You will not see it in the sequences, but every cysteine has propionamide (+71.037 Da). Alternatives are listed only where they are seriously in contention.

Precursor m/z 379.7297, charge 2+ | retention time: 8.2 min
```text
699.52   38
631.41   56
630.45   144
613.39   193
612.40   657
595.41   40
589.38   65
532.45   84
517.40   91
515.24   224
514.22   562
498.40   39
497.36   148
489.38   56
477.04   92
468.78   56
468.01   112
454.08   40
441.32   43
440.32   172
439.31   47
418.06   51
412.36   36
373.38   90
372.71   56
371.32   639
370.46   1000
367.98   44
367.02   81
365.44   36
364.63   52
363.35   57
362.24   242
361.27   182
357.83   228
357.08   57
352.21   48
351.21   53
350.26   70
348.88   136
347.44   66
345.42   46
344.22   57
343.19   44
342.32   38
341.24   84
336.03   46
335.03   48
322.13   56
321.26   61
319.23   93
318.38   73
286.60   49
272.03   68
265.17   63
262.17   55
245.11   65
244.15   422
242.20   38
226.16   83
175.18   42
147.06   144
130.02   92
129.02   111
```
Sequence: RLAVGDK (almost certain)
PTMs: none; Calculated mass: 757.4446 Da; Precursor error: +0.3 ppm; Intensity explained: 41%; Cleavages seen: 5 of 6; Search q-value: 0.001
Peak labels: 129.02 a1 or y1-H2O, 147.06 y1, 242.20 a2, 244.15 y2-H2O, 262.17 y2, 319.23 y3, 341.24 b3, 370.46 precursor-H2O²⁺, 412.36 a4, 440.32 b4, 441.32 b4 isotope, 489.38 y5, 497.36 b5, 498.40 b5 isotope, 595.41 b6-NH3, 612.40 b6, 613.39 b6 isotope

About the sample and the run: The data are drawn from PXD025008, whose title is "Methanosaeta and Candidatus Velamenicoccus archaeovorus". Digest: trypsin. Recorded with CID fragmentation (instrument: LTQ Orbitrap Velos). Low-resolution MS/MS; allow 0.5 m/z on fragment masses.